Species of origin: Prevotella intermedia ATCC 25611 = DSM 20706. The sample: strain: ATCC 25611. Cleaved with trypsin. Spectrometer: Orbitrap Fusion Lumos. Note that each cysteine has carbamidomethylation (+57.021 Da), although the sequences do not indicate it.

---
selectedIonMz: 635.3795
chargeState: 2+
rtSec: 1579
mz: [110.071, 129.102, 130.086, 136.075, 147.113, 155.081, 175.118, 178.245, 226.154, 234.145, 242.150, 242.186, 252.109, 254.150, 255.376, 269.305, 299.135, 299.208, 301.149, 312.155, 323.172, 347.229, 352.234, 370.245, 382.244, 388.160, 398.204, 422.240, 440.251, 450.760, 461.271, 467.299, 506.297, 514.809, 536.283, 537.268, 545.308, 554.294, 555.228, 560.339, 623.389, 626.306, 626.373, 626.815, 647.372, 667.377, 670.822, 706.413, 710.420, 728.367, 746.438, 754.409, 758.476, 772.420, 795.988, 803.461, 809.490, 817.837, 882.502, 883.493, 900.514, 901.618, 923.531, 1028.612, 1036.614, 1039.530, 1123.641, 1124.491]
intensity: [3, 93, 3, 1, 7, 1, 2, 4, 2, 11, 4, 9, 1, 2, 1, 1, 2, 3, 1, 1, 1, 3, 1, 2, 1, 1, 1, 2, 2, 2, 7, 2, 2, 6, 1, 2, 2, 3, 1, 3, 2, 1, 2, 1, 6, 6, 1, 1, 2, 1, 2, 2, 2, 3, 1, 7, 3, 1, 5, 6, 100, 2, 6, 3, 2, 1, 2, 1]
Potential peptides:
1) AGLKPGVSVNLSK - near certain
PTMs: none; Formula: C56H100N16O17; Calculated monoisotopic mass: 1268.7452 Da; Explained intensity: 85%; Bonds covered: 10 of 12; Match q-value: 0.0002; Precursor neutral mass: 1268.744 Da; Cleavage: one end was not made by the enzyme
Assignments: y9 at 900.514 | y1-H2O at 129.102 | y2 at 234.145 | int. LK at 242.186 | y8 at 803.461 | y1 at 147.113 | y4 at 461.271 | y6 at 647.372 | b10 at 923.531 | y9-NH3 at 883.493 | y10++ at 514.809 | y9-H2O at 882.502 | b3 at 242.150 | int. PGVSVN at 554.294 | y10 at 1028.612 | y3 at 347.229 | y1-NH3 at 130.086 | b9 at 809.490 | int. GLK at 299.208 | y5 at 560.339 | int. PGVSV at 440.251 | b11 at 1036.614 | y9++ at 450.760 | b5 at 467.299 | b12 at 1123.641 | b6-NH3++ at 254.150 | precursor-H2O++ at 626.373 | y7 at 746.438 | y10-NH3++ at 506.297 | b7 at 623.389 | b4 at 370.245 | b8 at 710.420 | int. KP at 226.154 | int. SVN at 301.149 | int. KPGV at 382.244 | b4-H2O at 352.234 | int. PG at 155.081